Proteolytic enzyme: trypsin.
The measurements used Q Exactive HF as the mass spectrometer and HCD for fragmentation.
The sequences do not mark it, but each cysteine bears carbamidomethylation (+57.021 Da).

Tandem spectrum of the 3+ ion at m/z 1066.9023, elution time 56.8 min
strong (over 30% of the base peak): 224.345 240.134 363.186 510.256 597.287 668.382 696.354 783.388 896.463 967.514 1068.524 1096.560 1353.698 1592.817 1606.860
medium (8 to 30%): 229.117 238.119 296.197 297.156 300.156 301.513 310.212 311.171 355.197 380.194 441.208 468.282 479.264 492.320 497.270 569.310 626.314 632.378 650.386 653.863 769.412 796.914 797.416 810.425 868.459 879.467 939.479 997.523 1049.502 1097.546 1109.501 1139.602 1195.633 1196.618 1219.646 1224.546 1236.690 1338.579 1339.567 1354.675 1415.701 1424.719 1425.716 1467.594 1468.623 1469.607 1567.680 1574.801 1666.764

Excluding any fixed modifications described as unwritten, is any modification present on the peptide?
No reportable modification.

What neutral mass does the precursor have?
Evaluating 3 × (m/z − 1.00728) gives 3197.685 Da.

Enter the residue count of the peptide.
Length: 33 residues.

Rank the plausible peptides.
  GTPVITVKPNSAAVEAAPAAGTVEALSVSFSEK 99%

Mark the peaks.
363.186 -> y(3), 510.256 -> y(4), 597.287 -> y(5), 696.354 -> y(6), 783.388 -> y(7), 896.463 -> y(8), 967.514 -> y(9), 1096.560 -> y(10), 1195.633 -> y(11), 1353.698 -> y(13), 1424.719 -> y(14), 1592.817 -> y(16), 796.914 -> y(16) 2+, 355.197 -> b(4), 468.282 -> b(5), 1236.690 -> b(13), 668.382 -> b(14) 2+, 1606.860 -> b(17), 1574.801 -> y(16)-H2O, 238.119 -> b(3)-H2O, 650.386 -> b(7)-H2O, 1219.646 -> b(13)-NH3, 879.467 -> b(19)-NH3 2+, 229.117 -> internal-VE, 240.134 -> internal-AAP, 297.156 -> internal-PAAG, 300.156 -> internal-AVE, 310.212 -> internal-PVI, 311.171 -> internal-AAPA, 441.208 -> internal-PNSAA, 497.270 -> internal-PAAGTV, 797.416 -> y(16) 2+ isotope, 1425.716 -> y(14) isotope

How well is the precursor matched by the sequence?
theoretical_mz=1066.9013; error=+1.0 ppm.

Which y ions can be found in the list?
y3, y4, y5, y6, y7, y8, y9, y10, y11, y13, y14 and y16.

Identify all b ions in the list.
b4, b5, b13, b14 and b17.

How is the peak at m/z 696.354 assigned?
The identity of the m/z 696.354 peak is y(6): the last 6 residues (VSFSEK), charge 1+.